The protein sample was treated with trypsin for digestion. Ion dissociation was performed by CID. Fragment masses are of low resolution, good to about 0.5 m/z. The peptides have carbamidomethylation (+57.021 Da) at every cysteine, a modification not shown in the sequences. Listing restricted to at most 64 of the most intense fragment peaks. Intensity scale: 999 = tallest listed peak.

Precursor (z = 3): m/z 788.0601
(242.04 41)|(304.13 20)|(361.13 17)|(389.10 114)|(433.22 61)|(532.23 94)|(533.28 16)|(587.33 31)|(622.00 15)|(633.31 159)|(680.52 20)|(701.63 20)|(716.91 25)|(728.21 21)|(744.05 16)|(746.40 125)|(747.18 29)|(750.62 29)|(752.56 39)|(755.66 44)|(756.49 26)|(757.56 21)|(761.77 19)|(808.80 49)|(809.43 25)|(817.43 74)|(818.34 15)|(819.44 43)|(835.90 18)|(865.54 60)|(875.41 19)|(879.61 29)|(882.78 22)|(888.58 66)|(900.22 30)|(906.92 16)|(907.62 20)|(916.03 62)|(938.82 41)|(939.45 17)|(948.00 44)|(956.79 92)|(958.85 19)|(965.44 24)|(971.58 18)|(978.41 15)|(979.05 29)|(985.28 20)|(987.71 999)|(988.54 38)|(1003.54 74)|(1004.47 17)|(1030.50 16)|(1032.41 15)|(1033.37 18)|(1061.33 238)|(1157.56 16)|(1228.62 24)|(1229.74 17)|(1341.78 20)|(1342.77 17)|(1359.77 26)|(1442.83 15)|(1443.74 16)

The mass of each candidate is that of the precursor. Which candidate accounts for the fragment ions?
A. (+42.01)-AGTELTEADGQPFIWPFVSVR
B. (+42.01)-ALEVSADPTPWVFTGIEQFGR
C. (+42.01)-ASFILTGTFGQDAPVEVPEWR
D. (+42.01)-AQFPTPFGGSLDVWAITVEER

D, namely (+42.01)-AQFPTPFGGSLDVWAITVEER.

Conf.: secure, 99%
What each peak is: 242.04 -> b2; 304.13 -> y2; 389.10 -> b3; 433.22 -> y3; 532.23 -> y4; 533.28 -> y4 13C; 587.33 -> b5; 633.31 -> y5; 680.52 -> b13++; 746.40 -> y6; 808.80 -> b15++; 817.43 -> y7; 818.34 -> y7 13C; 865.54 -> b16++; 879.61 -> y16-H2O++; 916.03 -> b17++; 956.79 -> b18-H2O++; 965.44 -> b18++; 987.71 -> y18++; 1003.54 -> y8; 1004.47 -> y8 13C; 1061.33 -> y19++; 1359.77 -> b13